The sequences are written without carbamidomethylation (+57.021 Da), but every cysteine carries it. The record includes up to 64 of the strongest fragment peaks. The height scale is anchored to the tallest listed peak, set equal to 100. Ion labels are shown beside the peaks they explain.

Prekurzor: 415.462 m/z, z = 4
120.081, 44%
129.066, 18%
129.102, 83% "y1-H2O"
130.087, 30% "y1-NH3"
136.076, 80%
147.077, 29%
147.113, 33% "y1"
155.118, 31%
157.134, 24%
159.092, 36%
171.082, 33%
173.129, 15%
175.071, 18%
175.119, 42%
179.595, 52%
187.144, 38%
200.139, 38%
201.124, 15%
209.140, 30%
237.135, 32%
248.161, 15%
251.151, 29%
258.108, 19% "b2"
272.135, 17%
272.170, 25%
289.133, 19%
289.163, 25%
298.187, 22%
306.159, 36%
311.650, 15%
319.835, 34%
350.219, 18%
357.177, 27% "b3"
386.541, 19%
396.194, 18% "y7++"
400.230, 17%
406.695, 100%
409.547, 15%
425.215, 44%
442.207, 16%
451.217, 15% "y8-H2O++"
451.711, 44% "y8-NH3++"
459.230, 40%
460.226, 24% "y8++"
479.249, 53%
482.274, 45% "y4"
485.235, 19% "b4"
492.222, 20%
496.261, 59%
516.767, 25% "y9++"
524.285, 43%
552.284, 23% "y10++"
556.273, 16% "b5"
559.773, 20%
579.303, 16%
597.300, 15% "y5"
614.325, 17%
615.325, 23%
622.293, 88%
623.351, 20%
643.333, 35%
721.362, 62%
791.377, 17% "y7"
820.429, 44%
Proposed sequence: QEVQAALQGHDPTHK
Conf.: 99%
Formula: C70H111N23O24 | Calculated mass: 1657.8172 Da | Share of listed intensity explained: 22% | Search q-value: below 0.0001 | Measured neutral mass: 1657.819 Da | Stretches of unproven order: Q1-E2, G9-H10, P12-H14

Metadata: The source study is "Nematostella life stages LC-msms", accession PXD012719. Taxonomy: Nematostella vectensis. Protein cleavage by trypsin. Tandem mass spectra were obtained on Q Exactive by means of HCD fragmentation.